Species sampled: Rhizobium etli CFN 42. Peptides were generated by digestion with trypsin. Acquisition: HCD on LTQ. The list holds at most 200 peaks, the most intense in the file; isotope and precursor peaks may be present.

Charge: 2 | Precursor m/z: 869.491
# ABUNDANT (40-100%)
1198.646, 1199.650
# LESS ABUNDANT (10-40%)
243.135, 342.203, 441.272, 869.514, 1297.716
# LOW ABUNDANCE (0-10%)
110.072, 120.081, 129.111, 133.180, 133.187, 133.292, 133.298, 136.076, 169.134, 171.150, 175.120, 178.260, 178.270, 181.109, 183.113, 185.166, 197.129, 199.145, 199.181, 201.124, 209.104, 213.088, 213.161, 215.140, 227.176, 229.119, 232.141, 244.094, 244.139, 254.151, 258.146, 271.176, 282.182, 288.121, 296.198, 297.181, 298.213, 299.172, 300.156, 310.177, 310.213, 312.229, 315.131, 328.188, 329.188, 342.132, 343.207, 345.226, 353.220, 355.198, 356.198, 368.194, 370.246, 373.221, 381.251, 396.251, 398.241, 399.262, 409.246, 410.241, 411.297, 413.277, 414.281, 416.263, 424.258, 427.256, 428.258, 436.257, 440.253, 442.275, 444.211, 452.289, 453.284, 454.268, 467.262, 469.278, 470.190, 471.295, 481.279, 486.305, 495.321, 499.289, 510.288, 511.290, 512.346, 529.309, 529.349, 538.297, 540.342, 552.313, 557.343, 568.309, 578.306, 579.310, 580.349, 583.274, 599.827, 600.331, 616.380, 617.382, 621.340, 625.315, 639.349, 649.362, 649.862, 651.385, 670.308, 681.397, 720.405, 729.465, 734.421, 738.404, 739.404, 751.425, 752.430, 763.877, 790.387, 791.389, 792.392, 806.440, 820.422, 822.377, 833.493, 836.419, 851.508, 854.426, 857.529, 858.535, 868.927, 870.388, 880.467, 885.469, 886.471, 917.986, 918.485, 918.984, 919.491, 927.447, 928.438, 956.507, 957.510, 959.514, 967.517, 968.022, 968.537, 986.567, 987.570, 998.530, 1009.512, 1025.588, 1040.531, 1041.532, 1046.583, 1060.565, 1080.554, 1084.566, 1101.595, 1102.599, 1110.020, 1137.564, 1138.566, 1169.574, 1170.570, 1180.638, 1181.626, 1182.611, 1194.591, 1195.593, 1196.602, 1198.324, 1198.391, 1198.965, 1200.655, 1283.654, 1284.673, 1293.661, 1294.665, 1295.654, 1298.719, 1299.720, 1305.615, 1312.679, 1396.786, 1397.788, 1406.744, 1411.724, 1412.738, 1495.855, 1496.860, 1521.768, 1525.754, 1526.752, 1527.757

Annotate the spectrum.
175.120  y(1) +R
232.141  y(2) +G
345.226  y(3) +I
416.263  y(4) +A
529.349  y(5) +L
616.380  y(6) +S
729.465  y(7) +L
857.529  y(8) +Q
986.567  y(9) +E
1101.595  y(10) +D
1198.646  y(11) +P
599.827  y(11)^2
1297.716  y(12) +V
649.362  y(12)^2
1396.786  y(13) +V
1495.855  y(14) +V
243.135  b(2) +IE
342.203  b(3) +V
441.272  b(4) +V
540.342  b(5) +V
1084.566  y(10)-17
1180.638  y(11)-18
1181.626  y(11)-17
215.140  a(2)
413.277  a(4)
512.346  a(5)
169.134  int(VP-28)
171.150  int(VV-28)
183.113  int(LS-18)
197.129  int(VP)
199.145  int(VV)
201.124  int(LS)
213.088  int(PD)
229.119  int(EV)
296.198  int(VVP)
298.213  int(VVV)
310.177  int(EVV-18)
328.188  int(EVV)
342.132  int(PDE)
427.256  int(EVVV)
470.190  int(PDEQ)
583.274  int(PDEQL)
670.308  int(PDEQLS)
244.139  b(2) 13C
329.188  int(EVV) 13C
343.207  b(3) 13C
414.281  a(4) 13C
428.258  int(EVVV) 13C
442.275  b(4) 13C
600.331  y(11)^2 13C
617.382  y(6) 13C
649.862  y(12)^2 13C
858.535  y(8) 13C
987.570  y(9) 13C
1102.599  y(10) 13C
1199.650  y(11) 13C
1200.655  y(11) 13C2
1298.719  y(12) 13C
1299.720  y(12) 13C2
1397.788  y(13) 13C
1496.860  y(14) 13C

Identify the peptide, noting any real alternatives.
IEVVVPDEQLSLAIGR
Confidence: 0.99
Not ruled out: n/a
Probably mixed in: IIGETGVVPVINQIELHPDFQQR (3+, m/z 868.14): b(2) 227.176, y(4) 578.306, y(6) 790.387, y(7) 927.447, y(8) 1040.531, y(9) 1169.574